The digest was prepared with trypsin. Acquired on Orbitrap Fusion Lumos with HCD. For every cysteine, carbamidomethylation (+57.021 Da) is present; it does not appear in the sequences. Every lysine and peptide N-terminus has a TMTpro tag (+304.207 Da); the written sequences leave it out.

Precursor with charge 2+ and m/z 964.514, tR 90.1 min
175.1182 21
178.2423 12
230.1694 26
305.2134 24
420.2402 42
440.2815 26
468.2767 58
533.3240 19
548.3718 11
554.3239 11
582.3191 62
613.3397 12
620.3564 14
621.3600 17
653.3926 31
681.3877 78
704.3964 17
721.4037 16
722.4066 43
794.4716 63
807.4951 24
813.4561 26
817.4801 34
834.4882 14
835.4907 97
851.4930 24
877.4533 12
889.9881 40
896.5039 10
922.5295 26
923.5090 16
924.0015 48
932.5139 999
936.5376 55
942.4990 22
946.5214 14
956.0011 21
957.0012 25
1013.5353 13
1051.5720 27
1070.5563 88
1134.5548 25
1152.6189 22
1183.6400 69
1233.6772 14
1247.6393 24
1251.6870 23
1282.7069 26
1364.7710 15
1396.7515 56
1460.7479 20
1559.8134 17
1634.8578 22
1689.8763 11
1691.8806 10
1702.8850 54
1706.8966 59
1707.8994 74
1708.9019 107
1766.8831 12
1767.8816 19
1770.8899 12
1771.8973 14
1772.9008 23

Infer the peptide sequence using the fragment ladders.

Precursor record: m/z 964.514 | charge 2+ | neutral mass 1927.013 Da.

y series, read from the C-terminus, beginning at water plus a proton (19.018):
y1 175.1182: +156.1004 = R
y ion 877.4533: +702.3351 = residues left unassigned
y ion 1134.5548: +257.1015 = a gap, perhaps A + W, or C(+57.02) + P, or E + Q
y ion 1247.6393: +113.0845 = L/I
y ion 1460.7479: +213.1086 = a gap, perhaps G + R, or N + V
Interval from the last y ion to the full peptide (MH+): 467.27 = Y with the terminal +304.21

From the N-terminus, the b series, with one proton (1.007) as its origin:
b1 468.2767: +467.2694 = Y with the terminal +304.21
b2 582.3191: +114.0424 = N
b3 681.3877: +99.0686 = V
b4 794.4716: +113.0839 = L/I
b5 851.4930: +57.0214 = G
b6 922.5295: +71.0365 = A
b7 1051.5720: +129.0425 = E
b8 1152.6189: +101.0469 = T
b9 1251.6870: +99.0681 = V
b10 1364.7710: +113.0840 = L/I

The complement of y 175.1182 lies 389.14 from b 1364.7710: residues left unassigned

Putting the steps together: YNVLGAETVL{389.14}R. This is not a full sequence. I and L are not distinguished.

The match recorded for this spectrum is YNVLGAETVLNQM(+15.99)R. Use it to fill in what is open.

- NQM(+15.99): calculated 389.137, observed 389.14
Peptide mass: 1927.016 Da (calculated).

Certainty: 0.99
Matched peaks: 175.12 = y1; 305.21 = cleaved tag; 440.28 = a1; 468.28 = b1; 554.32 = a2; 582.32 = b2; 613.34 = y5-CH4SO; 653.39 = a3; 681.39 = b3; 794.47 = b4; 813.46 = y7-CH4SO; 851.49 = b5; 877.45 = y7; 922.53 = b6; 932.51 = parent-CH4SO(2+); 942.50 = y8-CH4SO; 956.00 = parent-NH3(2+); 1013.54 = y9-CH4SO; 1051.57 = b7; 1070.56 = y10-CH4SO; 1134.55 = y10; 1152.62 = b8; 1183.64 = y11-CH4SO; 1233.68 = b9-H2O; 1247.64 = y11; 1251.69 = b9; 1282.71 = y12-CH4SO; 1364.77 = b10; 1396.75 = y13-CH4SO; 1460.75 = y13